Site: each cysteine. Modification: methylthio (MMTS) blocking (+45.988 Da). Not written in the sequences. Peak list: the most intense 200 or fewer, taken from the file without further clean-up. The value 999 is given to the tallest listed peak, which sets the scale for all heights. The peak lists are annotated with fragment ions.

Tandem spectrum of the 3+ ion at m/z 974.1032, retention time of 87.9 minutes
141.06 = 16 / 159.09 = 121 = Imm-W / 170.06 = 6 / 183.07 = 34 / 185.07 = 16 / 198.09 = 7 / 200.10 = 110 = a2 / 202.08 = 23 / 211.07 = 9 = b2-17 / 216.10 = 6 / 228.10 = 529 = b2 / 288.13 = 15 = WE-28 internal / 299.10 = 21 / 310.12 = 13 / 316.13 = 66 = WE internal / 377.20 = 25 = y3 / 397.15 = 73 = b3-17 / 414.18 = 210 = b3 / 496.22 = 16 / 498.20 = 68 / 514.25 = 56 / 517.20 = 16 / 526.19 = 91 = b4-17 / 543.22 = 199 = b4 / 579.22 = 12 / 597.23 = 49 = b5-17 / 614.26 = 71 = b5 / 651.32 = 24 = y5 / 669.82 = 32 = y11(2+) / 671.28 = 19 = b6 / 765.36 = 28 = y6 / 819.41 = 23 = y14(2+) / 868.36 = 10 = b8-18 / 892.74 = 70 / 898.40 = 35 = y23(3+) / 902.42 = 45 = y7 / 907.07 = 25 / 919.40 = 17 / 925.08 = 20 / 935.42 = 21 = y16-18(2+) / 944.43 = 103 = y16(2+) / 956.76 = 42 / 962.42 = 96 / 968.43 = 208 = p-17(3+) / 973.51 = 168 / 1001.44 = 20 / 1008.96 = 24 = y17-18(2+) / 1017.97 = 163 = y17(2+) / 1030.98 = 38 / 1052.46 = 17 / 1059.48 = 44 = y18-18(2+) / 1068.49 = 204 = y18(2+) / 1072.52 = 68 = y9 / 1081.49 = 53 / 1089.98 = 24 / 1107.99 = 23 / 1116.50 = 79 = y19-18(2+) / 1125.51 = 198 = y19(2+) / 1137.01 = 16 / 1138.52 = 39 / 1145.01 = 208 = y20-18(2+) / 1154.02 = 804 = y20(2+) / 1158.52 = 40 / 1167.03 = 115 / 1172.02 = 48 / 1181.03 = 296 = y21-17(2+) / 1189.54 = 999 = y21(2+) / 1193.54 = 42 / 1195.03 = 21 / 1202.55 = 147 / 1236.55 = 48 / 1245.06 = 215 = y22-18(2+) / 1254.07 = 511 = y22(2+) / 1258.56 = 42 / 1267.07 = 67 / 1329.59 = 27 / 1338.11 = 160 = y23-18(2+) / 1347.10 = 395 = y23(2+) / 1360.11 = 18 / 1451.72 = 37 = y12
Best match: [+26.0157]-SNWEAGNTFTCSVLHEGLHNHHTEK
Match confidence: 40%
Other possibilities: none of these (60%)

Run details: Peptides were generated by digestion with trypsin. What were the spectra measured on? LTQ Orbitrap Elite.